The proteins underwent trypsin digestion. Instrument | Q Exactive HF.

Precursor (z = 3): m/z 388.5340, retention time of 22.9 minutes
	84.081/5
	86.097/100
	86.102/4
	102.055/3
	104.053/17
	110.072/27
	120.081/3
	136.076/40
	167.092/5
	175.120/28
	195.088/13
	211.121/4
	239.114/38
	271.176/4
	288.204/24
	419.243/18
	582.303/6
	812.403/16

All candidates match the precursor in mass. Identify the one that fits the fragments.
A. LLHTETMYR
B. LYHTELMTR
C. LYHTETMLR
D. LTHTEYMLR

Option D, LTHTEYMLR. Match counts for b and y ions: 1 for A, 1 for B, 3 for C and 5 for D.

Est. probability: 99%
Fragment annotation:
mz,ion
86.097,Imm-L/I
102.055,Imm-E
104.053,Imm-M
110.072,Imm-H
136.076,Imm-Y
175.120,y1+
211.121,internal-TH-CO
239.114,internal-TH
271.176,y2-NH3+
288.204,y2+
419.243,y3+
582.303,y4+
812.403,y6+